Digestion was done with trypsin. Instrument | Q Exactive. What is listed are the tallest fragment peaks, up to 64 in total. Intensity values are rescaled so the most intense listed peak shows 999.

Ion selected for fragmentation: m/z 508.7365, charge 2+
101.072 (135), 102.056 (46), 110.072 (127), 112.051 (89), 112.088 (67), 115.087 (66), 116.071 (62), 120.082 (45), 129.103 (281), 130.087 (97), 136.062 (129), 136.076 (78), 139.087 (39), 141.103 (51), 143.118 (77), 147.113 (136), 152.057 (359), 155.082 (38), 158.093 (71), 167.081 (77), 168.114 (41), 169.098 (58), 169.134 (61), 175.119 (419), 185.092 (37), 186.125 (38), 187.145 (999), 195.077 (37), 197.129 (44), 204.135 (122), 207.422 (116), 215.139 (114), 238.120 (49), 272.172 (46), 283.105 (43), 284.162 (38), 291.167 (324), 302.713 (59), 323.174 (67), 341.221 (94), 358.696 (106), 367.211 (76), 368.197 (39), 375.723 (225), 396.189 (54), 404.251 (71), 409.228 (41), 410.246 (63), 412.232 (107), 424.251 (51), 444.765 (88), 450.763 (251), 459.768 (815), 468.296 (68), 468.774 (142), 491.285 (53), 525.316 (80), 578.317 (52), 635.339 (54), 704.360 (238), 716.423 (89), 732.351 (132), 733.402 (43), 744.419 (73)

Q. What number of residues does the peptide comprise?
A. 10 residues in total.

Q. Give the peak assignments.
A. 147.113 is y1+ +K, 204.135 is y2+ +G, 291.167 is y3+ +S, 404.251 is y4+ +I, 491.285 is y5+ +S, 578.317 is y6+ +S, 635.339 is y7+ +G, 215.139 is b2+ +TL, 129.103 is y1-H2O+, 130.087 is y1-NH3+, 186.125 is y2-H2O+, 704.360 is y8-H3PO4+, 409.228 is y9-H3PO4++, 197.129 is b2-H2O+, 284.162 is b3-H3PO4+, 187.145 is a2+

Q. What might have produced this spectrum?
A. TLS(+79.97)GSSISGK 98%

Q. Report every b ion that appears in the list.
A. b2.

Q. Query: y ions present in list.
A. y1, y2, y3, y4, y5, y6 and y7.

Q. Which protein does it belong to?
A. PhoD-like phosphatase domain-containing protein (NCU03220, V5IQP6), residues 1412 to 1421.